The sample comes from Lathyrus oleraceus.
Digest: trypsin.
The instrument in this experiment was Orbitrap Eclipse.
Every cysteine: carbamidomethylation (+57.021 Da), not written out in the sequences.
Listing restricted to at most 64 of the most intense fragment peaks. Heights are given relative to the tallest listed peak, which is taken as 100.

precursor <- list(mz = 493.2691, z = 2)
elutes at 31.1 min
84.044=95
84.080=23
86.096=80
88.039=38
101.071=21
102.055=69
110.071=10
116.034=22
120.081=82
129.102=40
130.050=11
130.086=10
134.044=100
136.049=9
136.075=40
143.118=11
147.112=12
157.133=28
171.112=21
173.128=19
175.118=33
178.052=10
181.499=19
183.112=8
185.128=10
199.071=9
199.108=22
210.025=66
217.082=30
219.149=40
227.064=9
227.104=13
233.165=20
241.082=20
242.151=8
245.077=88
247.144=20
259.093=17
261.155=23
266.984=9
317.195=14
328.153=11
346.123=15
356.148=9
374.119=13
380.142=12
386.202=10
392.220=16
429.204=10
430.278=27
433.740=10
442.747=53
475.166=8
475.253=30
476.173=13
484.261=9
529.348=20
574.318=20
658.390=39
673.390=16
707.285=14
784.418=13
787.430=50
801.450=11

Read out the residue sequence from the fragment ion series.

Taking the precursor at m/z 493.2691 with its charge of 2+, we get a neutral mass of 984.524 Da.

Series: y; read from: C-terminus; start: water plus a proton (19.018):
y1 175.118: +156.100 = R
y3 317.195: +142.077 = maybe A + A
y4 430.278: +113.083 = L/I
y5 529.348: +99.070 = V
y6 658.390: +129.042 = E
y7 787.430: +129.040 = E
What is left from the last y ion to MH+: 198.10 = possibly P + T

b ions, from the N-terminus, starting at a proton (1.007):
b2 199.108: +198.101 = possibly P + T
b3 328.153: +129.045 = E

What the steps support is <198.101>EEVL<142.077>R; they leave the rest open. Any L could be I.

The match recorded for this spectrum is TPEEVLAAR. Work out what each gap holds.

198.101 Da is TP, whose residues add up to 198.100.
142.077 Da is AA, whose residues add up to 142.074.
Calculated mass 984.524 Da; observed 984.524 Da.

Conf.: secure, 99%
Peak assignments: 84.044 imm(E-H2O), 86.096 imm(L/I), 102.055 imm(E), 171.112 a2, 175.118 y1, 199.108 b2, 317.195 y3, 328.153 b3, 356.148 int(PEE), 430.278 y4, 433.740 y8-H2O++, 442.747 y8++, 484.261 precursor-H2O++, 529.348 y5, 658.390 y6, 787.430 y7